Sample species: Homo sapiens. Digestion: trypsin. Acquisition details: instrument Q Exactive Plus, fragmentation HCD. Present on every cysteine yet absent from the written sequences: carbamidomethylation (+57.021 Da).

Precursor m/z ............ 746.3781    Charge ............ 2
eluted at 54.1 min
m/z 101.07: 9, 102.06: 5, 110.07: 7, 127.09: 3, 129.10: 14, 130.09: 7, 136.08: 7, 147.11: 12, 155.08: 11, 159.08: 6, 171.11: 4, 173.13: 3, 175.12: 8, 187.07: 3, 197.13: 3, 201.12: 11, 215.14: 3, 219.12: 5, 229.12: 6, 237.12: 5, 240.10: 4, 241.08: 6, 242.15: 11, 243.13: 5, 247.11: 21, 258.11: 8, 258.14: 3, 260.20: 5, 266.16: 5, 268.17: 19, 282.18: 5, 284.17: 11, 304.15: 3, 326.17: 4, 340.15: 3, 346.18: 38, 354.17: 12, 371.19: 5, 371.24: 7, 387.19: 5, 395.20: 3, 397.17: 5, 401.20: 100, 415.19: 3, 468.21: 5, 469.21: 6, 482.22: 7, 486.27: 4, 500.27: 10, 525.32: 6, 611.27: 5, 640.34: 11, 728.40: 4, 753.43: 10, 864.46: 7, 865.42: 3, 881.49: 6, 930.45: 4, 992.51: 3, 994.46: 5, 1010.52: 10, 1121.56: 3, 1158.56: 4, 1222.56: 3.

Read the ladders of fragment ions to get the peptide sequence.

Precursor at m/z 746.3781 and 2+, hence neutral mass 1490.742 Da.

Start at 19.018 (water plus a proton) and follow the y series from the C-terminus:
y1 147.11: +128.09 = K
y2 284.17: +137.06 = H
y4 525.32: +241.15 = a mass that would fit L/I + Q
y5 640.34: +115.02 = D
y6 753.43: +113.09 = L/I
y7 881.49: +128.06 = Q
y8 1010.52: +129.03 = E
Delta (MH+ - last y): 481.23 = a gap, not read here

Here is the b series, read from the N-terminus and starting from a proton (1.007):
b? 241.08: +240.07 = a gap, not read here
b? 354.17: +113.09 = L/I
b? 482.22: +128.05 = Q
b? 611.27: +129.05 = E

From these steps alone: {240.07}LQEQLD{241.15}HK. Read L as L or I.

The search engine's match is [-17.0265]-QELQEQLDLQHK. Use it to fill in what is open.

240.07 Da is [-17.0265]-QE, whose residues add up to 240.075.
241.15 Da is LQ, whose residues add up to 241.143.
Its calculated mass is 1490.737 Da, and the precursor gives 1490.742.

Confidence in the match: high
Interpreted peaks: {"y1": 147.11, "y2": 284.17, "y4": 525.32, "y5": 640.34, "y6": 753.43, "y7": 881.49, "y8": 1010.52, "b2": 241.08, "b3": 354.17, "b4": 482.22, "b5": 611.27, "y1-H2O": 129.10, "y1-NH3": 130.09, "y2-H2O": 266.16, "y3-NH3": 395.20, "y7-NH3": 864.46, "y8-H2O": 992.51, "y9-NH3": 1121.56, "a3": 326.17, "int. ELQ": 371.19, "Q immonium": 101.07, "E immonium": 102.06, "H immonium": 110.07}